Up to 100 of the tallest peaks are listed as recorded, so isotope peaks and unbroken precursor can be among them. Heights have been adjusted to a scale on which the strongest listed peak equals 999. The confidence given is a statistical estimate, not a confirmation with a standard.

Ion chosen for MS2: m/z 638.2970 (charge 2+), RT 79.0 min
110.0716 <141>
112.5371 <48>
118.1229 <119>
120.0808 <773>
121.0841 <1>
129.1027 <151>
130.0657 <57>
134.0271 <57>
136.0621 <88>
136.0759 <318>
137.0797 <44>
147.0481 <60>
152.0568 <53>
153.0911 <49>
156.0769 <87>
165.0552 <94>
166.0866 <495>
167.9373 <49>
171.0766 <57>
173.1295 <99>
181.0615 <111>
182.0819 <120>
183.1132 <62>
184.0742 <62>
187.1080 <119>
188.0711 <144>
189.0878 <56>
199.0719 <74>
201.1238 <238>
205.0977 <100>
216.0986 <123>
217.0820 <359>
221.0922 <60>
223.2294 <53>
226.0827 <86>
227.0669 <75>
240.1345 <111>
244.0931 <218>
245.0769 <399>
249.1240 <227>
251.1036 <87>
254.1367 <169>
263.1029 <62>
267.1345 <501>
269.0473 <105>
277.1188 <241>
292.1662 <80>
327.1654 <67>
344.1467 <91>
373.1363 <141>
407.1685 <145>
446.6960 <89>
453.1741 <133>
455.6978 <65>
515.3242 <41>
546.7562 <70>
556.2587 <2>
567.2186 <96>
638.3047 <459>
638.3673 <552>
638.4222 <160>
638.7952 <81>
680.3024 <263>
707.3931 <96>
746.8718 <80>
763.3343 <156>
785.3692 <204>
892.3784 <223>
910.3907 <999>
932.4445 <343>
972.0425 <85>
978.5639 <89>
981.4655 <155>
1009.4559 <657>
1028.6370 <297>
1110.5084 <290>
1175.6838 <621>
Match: DEHANLTEVTF
Certainty: high, 99%
Other candidates: none close
Mods: none
Theoretical neutral mass: 1274.5779 Da
Error: +1.2 ppm
Share of listed intensity explained: 48%
Cleavages seen: 7 of 10
From protein: A-kinase anchor protein 11 (AKAP11, Q9UKA4)
Location: 49-59
Measured neutral mass: 1274.579 Da
Residues whose order the peaks leave open: D1-E2, H3-A4, T7-E8
Fragment ions:
166.0866: y1+
267.1345: y2+
245.0769: b2+
453.1741: b4+
567.2186: b5+
680.3024: b6+
910.3907: b8+
455.6978: b8++
1009.4559: b9+
1110.5084: b10+
249.1240: y2-H2O+
227.0669: b2-H2O+
763.3343: b7-H2O+
892.3784: b8-H2O+
446.6960: b8-H2O++
546.7562: b10-H2O++
217.0820: a2+
981.4655: a9+
173.1295: internal-VT-CO
183.1132: internal-VT-H2O
201.1238: internal-VT
110.0716: imm(H)
120.0808: imm(F)
121.0841: imm(F) isotope

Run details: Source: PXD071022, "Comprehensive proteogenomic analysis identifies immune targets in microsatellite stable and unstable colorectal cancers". Sample: Homo sapiens. Recorded for this sample: material: primary tumor tissue (large intestine); clinical group: colorectal adenocarcinoma; extract: HLA class I peptides (W6/32 immunoprecipitation). Keep in mind that nobody digested this sample with a protease before measuring it. MS/MS acquired on Orbitrap Ascend.